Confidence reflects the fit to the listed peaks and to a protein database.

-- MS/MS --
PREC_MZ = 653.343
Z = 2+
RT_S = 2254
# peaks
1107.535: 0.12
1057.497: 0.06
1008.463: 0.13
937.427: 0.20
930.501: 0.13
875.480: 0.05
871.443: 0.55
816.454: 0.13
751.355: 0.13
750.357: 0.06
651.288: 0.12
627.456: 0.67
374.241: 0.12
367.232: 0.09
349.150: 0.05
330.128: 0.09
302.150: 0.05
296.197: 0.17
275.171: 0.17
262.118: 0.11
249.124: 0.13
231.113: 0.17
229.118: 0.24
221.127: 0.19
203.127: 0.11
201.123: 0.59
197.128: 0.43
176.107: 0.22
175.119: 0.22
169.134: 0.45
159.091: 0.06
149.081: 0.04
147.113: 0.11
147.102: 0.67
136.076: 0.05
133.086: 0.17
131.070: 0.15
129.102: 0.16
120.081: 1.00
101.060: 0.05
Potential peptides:
1. DLFNSQQVVGAK	0.99
Modifications: none; Neutral mass: 1304.671 Da; Residues the ladder does not order: D1-L2, S5-V8, G10-A11
Peak labels:
m/z 120.08: imm. F
m/z 129.10: y1-H2O
m/z 147.11: y1
m/z 201.12: a2
m/z 229.12: b2
m/z 275.17: y3
m/z 349.15: internal FNS
m/z 374.24: y4
m/z 816.45: y8
m/z 930.50: y9

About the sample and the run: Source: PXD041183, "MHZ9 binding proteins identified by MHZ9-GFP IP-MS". Taxon: Oryza sativa. Experimental condition: material: etiolated seedlings; treatment: ethylene; dose: 10 μL/L; time: 8 h ethylene, 2-day-old seedlings; extract: GFP-Trap immunoprecipitation. Protease for the digest: trypsin. Tandem mass spectra were obtained on Q Exactive.